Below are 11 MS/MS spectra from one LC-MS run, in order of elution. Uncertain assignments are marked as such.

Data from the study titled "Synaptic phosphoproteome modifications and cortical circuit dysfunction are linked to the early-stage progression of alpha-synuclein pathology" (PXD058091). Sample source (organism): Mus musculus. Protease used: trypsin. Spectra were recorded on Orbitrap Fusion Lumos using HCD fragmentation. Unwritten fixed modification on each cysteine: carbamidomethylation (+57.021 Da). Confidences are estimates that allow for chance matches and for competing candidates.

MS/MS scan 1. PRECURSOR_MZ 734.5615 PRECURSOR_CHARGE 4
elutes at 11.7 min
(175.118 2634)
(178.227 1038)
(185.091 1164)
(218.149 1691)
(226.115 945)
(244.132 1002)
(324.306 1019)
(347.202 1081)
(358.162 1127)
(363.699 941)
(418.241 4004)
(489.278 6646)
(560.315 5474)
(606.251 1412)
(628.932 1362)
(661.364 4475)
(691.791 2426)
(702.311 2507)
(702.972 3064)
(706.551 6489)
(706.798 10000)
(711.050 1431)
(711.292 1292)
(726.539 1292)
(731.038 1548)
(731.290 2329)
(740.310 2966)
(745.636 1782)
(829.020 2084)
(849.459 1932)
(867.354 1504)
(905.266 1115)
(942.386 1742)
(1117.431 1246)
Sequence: no confident match

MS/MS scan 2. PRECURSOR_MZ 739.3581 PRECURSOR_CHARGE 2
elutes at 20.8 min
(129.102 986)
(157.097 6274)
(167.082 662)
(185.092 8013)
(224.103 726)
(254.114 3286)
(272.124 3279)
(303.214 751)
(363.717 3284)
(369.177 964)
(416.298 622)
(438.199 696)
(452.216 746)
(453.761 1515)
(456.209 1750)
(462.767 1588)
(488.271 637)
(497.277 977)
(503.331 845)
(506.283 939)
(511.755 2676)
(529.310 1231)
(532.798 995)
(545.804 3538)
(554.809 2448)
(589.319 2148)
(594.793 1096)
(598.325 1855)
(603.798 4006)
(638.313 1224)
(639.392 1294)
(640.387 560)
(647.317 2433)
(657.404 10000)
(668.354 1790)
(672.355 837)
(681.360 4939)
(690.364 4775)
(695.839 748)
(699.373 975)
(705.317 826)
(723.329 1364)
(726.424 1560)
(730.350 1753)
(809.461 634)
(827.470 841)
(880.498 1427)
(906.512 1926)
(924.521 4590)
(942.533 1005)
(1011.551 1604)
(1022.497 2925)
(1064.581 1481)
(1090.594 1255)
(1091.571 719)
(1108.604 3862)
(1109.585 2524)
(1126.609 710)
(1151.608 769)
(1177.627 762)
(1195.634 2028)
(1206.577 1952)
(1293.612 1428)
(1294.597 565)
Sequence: SPSPSPTS[+79.9663]PGSLRK 99%
PTMs: phosphorylation on S8
Calculated monoisotopic mass: 1476.6974 Da
Matched peaks: y_6 at 657.40; b_2 at 185.09; a_2 at 157.10; parent-98^2 at 690.36; y_9-98 at 924.52; y_11^2 at 603.80; y_11-98 at 1108.60; b_3-18 at 254.11; y_7-98^2 at 363.72; b_3 at 272.12; y_9 at 1022.50; y_9^2 at 511.76; y_11-98^2 at 554.81; y_12^2 at 647.32; y_12-98 at 1195.63; y_12-98^2 at 598.33; parent-18^2 at 730.35; b_5 at 456.21; y_10-98 at 1011.55; y_9-98^2 at 462.77; y_7-98 at 726.42; y_12 at 1293.61; b_8-98 at 723.33; y_6-18 at 639.39; y_12-18^2 at 638.31; y_11-18^2 at 594.79; y_1-18 at 129.10; b_4 at 369.18; y_10-98^2 at 506.28; y_4 at 503.33; y_8-98 at 827.47; y_2 at 303.21; y_13^2 at 695.84; b_5-18 at 438.20; b_2-18 at 167.08; y_3 at 416.30

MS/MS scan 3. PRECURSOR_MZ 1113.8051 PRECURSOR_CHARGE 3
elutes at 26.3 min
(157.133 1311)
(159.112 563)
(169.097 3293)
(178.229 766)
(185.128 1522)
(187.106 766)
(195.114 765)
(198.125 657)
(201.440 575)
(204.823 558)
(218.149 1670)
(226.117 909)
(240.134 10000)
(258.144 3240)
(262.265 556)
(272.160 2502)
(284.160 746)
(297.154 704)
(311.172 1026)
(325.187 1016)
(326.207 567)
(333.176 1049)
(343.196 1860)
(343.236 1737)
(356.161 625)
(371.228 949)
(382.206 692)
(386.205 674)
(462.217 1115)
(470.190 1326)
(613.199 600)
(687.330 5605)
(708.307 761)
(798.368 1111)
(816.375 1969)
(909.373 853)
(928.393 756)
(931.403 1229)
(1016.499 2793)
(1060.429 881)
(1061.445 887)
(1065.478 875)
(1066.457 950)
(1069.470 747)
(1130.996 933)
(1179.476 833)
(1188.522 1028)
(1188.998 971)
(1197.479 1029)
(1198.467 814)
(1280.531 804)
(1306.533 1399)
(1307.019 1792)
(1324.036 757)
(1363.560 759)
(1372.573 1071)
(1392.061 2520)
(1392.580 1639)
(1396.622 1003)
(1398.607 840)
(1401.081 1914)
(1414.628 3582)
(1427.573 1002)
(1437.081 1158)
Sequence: VSALAGPSSDDENEEES[+79.9663]KPEKEDEPQEDAK 40%; or VSALAGPS[+79.9663]SDDENEEESKPEKEDEPQEDAK 25%; or VSALAGPSS[+79.9663]DDENEEESKPEKEDEPQEDAK 20%
Matched peaks for the first candidate: b_3-18 at 240.13; y_6 at 687.33; y_12 at 1414.63; b_2-18 at 169.10; b_3 at 258.14; SAL internal at 272.16; y_7 at 816.38; SALA internal at 343.20; a_4 at 343.24; y_2 at 218.15; AL internal at 185.13; AL-28 internal at 157.13; y_8 at 931.40; y_4 at 462.22; y_7-18 at 798.37; b_14 at 1372.57; y_3 at 333.18; y_10 at 1188.52; y_12-18 at 1396.62; b_4 at 371.23; PQ internal at 226.12; y_9 at 1060.43; b_2 at 187.11; PQ-28 internal at 198.13; a_2 at 159.11

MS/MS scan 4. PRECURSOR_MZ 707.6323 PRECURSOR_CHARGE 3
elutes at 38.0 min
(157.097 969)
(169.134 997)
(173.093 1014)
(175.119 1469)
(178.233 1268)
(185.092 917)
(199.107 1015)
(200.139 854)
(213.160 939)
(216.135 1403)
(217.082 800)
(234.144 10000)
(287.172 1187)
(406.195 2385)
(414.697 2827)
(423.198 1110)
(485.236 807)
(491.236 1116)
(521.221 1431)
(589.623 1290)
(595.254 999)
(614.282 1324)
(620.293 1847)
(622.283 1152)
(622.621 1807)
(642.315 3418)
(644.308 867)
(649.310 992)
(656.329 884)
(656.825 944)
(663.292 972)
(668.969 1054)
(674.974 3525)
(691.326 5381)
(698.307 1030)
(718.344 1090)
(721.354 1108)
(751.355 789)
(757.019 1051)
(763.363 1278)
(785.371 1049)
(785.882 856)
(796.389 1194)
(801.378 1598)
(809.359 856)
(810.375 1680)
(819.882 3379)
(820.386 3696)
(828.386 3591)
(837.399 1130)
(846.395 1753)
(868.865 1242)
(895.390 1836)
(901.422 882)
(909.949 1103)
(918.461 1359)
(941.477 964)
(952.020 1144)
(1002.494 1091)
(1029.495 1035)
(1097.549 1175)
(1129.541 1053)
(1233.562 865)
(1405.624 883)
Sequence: SAKS[+79.9663]EES[+79.9663]LTSLHAVDGDSK 75%; or SAKS[+79.9663]EESLT[+79.9663]SLHAVDGDSK 10%; or SAKS[+79.9663]EESLTS[+79.9663]LHAVDGDSK 10%
Matched peaks for the first candidate: y_2 at 234.14; y_7 at 691.33; y_8 at 828.39; parent-98^3 at 674.97; y_8^2 at 414.70; y_4 at 406.20; y_6 at 620.29; b_17-98^2 at 895.39; y_8-18 at 810.38; y_5 at 521.22; y_2-18 at 216.14; b_6-98 at 614.28; y_16-98^2 at 868.87; b_3 at 287.17; HAVD internal at 423.20; y_11 at 1129.54; y_15-98^2 at 785.37; y_9 at 941.48; y_13-98^2 isotope at 656.83; y_13-98^2 at 656.33; b_15-98^2 at 809.36; AK internal at 200.14; b_5-98 at 485.24

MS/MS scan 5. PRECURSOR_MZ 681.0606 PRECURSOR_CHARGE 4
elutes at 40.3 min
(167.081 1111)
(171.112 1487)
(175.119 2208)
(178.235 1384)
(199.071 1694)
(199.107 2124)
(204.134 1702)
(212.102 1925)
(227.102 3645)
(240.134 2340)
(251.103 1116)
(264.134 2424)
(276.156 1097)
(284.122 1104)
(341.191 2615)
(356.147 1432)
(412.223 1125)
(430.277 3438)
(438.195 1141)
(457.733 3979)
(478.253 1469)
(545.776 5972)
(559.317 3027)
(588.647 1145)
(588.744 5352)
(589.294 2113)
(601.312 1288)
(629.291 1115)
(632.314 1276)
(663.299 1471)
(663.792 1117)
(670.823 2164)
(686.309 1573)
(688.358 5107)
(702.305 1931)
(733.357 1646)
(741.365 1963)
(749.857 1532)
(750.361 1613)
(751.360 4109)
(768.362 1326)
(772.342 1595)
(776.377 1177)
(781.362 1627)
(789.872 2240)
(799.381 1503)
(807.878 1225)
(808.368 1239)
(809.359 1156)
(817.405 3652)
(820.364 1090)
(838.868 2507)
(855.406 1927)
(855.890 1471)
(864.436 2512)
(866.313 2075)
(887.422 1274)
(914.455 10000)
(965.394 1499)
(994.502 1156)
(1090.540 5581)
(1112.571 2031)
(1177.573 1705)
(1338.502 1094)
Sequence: VADEDRLGQKS[+79.9663]PDANMPEEEGVVR 90%
PTMs: phosphorylation on S11
Calculated monoisotopic mass: 2720.2113 Da
Matched peaks: y_8 at 914.46; y_6 at 688.36; y_8^2 at 457.73; y_7 at 817.41; y_4 at 430.28; y_5 at 559.32; b_15^2 at 838.87; b_15-98^2 at 789.87; y_1 at 175.12; b_10 at 1112.57; b_16-98^2 at 855.41; b_6 at 686.31; b_7 at 799.38; b_2 at 171.11; PEE internal at 356.15; PDA internal at 284.12

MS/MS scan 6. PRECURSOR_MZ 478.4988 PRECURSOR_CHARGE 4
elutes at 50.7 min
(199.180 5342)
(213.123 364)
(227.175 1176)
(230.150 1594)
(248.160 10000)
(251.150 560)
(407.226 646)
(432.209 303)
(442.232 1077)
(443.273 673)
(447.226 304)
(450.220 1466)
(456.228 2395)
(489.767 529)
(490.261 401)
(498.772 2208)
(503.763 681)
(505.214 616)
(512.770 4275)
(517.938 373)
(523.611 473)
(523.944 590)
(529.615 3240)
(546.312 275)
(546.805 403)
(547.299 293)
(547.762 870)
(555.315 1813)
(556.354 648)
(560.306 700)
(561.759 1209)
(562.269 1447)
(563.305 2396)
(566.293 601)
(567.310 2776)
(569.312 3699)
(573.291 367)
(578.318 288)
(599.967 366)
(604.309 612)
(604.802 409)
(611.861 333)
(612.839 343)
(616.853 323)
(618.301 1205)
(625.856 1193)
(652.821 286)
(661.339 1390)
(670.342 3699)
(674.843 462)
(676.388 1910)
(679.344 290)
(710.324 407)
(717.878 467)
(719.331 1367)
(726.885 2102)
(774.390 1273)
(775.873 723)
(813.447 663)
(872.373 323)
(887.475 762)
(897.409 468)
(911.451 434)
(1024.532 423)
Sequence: LLGTRKS[+79.9663]FDHLISDTK 70%; or LLGT[+79.9663]RKSFDHLISDTK 30%
Matched peaks for the first candidate: y_2 at 248.16; a_2 at 199.18; b_10-98^2 at 569.31; y_5 at 563.31; y_8-17^2 at 456.23; y_6 at 676.39; y_2-18 at 230.15; y_4 at 450.22; y_14^3 at 562.27; b_10^2 at 618.30; b_11-98^2 at 625.86; b_2 at 227.18; b_8-98^2 at 443.27; y_7 at 813.45; y_7^2 at 407.23; HL internal at 251.15; b_11^2 at 674.84; y_8-17 at 911.45; y_15^3 at 599.97; y_4-18 at 432.21

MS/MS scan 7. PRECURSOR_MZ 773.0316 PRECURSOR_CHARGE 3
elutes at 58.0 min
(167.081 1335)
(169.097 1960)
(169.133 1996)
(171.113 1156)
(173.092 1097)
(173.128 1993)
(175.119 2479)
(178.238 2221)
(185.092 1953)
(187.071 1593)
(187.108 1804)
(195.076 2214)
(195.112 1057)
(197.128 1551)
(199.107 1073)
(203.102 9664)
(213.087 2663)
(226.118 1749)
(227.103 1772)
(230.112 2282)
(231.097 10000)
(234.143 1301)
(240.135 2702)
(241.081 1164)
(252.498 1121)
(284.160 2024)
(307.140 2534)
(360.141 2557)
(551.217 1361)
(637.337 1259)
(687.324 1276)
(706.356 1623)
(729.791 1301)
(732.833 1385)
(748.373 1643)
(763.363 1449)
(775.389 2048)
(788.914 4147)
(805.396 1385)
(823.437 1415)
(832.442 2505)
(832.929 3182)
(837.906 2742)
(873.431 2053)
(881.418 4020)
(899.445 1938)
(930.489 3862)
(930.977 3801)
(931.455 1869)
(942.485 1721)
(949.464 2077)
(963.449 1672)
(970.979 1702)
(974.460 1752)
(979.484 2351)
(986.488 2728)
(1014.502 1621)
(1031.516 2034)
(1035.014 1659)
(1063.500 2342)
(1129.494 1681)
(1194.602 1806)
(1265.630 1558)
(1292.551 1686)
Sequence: TEEPVSPLTAYQKS[+79.9663]LEETSK 85%; or TEEPVSPLTAYQKSLEET[+79.9663]SK 10%
PTMs: phosphorylation on S14
Calculated monoisotopic mass: 2316.0774 Da
Matched peaks for the first candidate: b_2 at 231.10; a_2 at 203.10; y_14-98^2 at 788.91; y_15^2 at 881.42; y_17-98^2 at 930.49; y_14^2 at 837.91; b_2-18 at 213.09; b_3 at 360.14; y_15-98^2 at 832.44; y_17^2 at 979.48; y_7-98 at 775.39; y_9-98 at 1031.52; PVS internal at 284.16; PV-28 internal at 169.13; VS-18 internal at 169.10; SP internal at 185.09; y_10-98 at 1194.60; VS internal at 187.11; EP internal at 227.10; y_17-17^2 at 970.98; y_9 at 1129.49; y_18-18^2 at 1035.01; y_6 at 706.36; y_11-98 at 1265.63; PV internal at 197.13; y_12^2 at 732.83; SP-18 internal at 167.08; y_2 at 234.14; TA internal at 173.09; EP-28 internal at 199.11

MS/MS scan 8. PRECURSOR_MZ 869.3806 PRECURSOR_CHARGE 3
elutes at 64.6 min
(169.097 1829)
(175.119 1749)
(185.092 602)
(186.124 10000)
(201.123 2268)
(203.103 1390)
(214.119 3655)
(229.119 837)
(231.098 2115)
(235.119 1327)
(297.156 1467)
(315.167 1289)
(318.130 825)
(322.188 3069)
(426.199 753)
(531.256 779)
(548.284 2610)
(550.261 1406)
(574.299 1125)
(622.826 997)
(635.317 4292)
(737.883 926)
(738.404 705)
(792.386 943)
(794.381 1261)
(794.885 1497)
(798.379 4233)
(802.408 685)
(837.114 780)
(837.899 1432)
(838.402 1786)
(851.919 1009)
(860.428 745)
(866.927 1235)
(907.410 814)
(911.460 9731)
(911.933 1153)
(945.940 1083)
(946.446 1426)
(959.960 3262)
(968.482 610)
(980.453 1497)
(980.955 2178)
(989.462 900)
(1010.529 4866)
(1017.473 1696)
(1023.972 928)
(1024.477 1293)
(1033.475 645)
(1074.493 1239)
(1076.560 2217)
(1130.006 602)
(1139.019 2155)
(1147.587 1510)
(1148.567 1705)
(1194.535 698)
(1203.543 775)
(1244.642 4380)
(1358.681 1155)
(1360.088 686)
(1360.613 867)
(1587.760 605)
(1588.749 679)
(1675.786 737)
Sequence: NVTESSS[+79.9663]FSGGDNPHVLYSPEFR 85%; or NVTESS[+79.9663]SFSGGDNPHVLYSPEFR 10%
PTMs: phosphorylation on S7
Calculated monoisotopic mass: 2605.1122 Da
Matched peaks for the first candidate: a_2 at 186.12; y_7 at 911.46; y_8 at 1010.53; y_10 at 1244.64; y_5 at 635.32; y_6 at 798.38; b_2 at 214.12; y_2 at 322.19; y_4 at 548.28; VT internal at 201.12; TE internal at 231.10; y_15^2 isotope at 838.40; y_1 at 175.12; y_9 at 1147.59; y_14^2 isotope at 794.89; b_3-18 at 297.16; y_15^2 at 837.90; y_17-98^2 isotope at 946.45; TE-28 internal at 203.10; PH internal at 235.12; b_3 at 315.17; y_14^2 at 794.38; y_11 at 1358.68; y_9^2 at 574.30; y_17-98^2 at 945.94; y_10^2 at 622.83; y_18-98^2 at 989.46; TES internal at 318.13; y_4-17 at 531.26; b_4-18 at 426.20; y_14 at 1587.76; SP internal at 185.09

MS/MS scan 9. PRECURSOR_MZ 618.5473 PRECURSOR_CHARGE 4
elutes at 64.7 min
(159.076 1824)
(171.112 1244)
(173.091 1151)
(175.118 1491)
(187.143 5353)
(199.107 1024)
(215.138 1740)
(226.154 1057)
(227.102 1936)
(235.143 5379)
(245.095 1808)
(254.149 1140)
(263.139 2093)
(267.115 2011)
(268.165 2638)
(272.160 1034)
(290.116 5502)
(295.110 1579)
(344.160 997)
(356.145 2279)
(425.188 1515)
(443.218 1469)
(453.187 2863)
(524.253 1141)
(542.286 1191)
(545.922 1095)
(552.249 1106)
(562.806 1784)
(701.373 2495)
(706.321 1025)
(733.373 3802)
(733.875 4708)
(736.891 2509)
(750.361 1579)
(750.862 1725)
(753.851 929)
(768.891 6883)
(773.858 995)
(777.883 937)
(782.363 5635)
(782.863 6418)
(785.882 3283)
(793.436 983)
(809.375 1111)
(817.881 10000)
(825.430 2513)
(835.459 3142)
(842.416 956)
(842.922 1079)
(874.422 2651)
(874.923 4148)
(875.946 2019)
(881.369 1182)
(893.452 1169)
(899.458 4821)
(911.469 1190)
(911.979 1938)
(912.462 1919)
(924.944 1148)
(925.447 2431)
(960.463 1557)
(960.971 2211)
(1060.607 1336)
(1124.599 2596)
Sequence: TGMYVATLAGSQS[+79.9663]PKPLM[+15.9949]VHMR 80%; or TGMYVATLAGS[+79.9663]QSPKPLM[+15.9949]VHMR 20%
Matched peaks for the first candidate: y_14^2 at 817.88; y_14-98^2 at 768.89; y_13^2 isotope at 782.86; y_13^2 at 782.36; b_3 at 290.12; YV-28 internal at 235.14; TL-28 internal at 187.14; y_7 at 899.46; y_13-98^2 isotope at 733.88; y_15^2 isotope at 874.92; y_13-98^2 at 733.37; y_14-64^2 at 785.88; y_7-64 at 835.46; y_15^2 at 874.42; y_9 at 1124.60; y_15-98^2 at 825.43; y_16^2 isotope at 925.45; y_17^2 isotope at 960.97; YV internal at 263.14; MY-28 internal at 267.12; y_17-98^2 isotope at 911.98; b_2 at 159.08; y_9^2 at 562.81; TL internal at 215.14; y_13-64^2 isotope at 750.86; MY internal at 295.11; y_13-64^2 at 750.36; y_17^2 at 960.46; y_1 at 175.12; y_3 at 443.22; y_9-64 at 1060.61; VA internal at 171.11; y_4 at 542.29; y_17-98^2 at 911.47; AT internal at 173.09; y_16^2 at 924.94; a_5 at 524.25; VAT-18 internal at 254.15; b_5 at 552.25; PK internal at 226.15; VAT internal at 272.16; b_7-18 at 706.32; y_12^2 at 753.85

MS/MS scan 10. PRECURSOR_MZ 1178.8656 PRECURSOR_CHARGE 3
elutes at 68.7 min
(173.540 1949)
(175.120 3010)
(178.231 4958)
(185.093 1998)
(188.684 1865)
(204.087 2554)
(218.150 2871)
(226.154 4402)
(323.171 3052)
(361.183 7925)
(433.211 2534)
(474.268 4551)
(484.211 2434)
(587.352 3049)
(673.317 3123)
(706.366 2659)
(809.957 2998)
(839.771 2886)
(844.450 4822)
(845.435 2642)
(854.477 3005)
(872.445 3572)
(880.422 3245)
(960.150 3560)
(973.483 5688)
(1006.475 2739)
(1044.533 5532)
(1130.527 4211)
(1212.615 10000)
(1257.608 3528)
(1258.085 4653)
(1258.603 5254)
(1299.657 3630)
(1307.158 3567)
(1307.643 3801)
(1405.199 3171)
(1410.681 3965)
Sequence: VDGPDVALKDS[+79.9663]DQVAQSDGEESPAAEEQLLGER 45%; or VDGPDVALKDSDQVAQS[+79.9663]DGEESPAAEEQLLGER 25%; or VDGPDVALKDSDQVAQSDGEES[+79.9663]PAAEEQLLGER 20%
Matched peaks for the first candidate: y_11 at 1212.62; y_3 at 361.18; y_9 at 1044.53; y_7 at 844.45; y_4 at 474.27; y_13-18 at 1410.68; y_12 at 1299.66; y_5 at 587.35; y_1 at 175.12

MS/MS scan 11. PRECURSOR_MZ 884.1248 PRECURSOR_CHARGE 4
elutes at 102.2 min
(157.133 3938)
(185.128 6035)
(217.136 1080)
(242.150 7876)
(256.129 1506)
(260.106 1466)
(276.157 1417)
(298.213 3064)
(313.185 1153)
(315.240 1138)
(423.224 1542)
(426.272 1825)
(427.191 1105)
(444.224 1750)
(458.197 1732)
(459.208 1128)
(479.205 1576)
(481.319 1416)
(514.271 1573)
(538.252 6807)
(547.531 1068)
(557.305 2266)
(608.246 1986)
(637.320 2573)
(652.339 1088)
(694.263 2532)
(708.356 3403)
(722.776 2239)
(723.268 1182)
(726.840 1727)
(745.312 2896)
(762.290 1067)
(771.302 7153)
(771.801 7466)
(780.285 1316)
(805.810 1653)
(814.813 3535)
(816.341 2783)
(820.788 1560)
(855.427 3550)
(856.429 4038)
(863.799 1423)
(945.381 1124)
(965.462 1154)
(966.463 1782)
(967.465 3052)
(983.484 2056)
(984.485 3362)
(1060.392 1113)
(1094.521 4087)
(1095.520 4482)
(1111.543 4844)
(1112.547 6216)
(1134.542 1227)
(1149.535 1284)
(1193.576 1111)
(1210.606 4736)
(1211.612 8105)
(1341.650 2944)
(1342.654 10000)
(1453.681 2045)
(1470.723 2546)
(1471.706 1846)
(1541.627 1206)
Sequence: SSVSDLVNSLTSEMLMLSPGS[+79.9663]EEDEAHEGCSR 90%
PTMs: phosphorylation on S21
Calculated monoisotopic mass: 3532.4681 Da
Matched peaks: y_14-98^2 isotope at 771.80; y_14-98^2 at 771.30; y_15-98^2 at 814.81; b_10-18 at 984.49; y_6 at 745.31; y_7 at 816.34; y_12-98^2 at 694.26; y_13-98^2 at 722.78; y_5 at 608.25; b_5-18 at 458.20; y_4 at 479.21; b_3-18 at 256.13; y_15^2 at 863.80; y_8 at 945.38; y_9 at 1060.39
Another precursor seems to contribute: ALLQMVQQFAVDFEK (2+), giving b_2 at 185.13; y_2 at 276.16; b_3 at 298.21; y_3 at 423.22; b_4 at 426.27; y_4 at 538.25; y_5 at 637.32; y_6 at 708.36; y_7 at 855.43; y_8 at 983.48; y_9 at 1111.54; y_10 at 1210.61; y_11 at 1341.65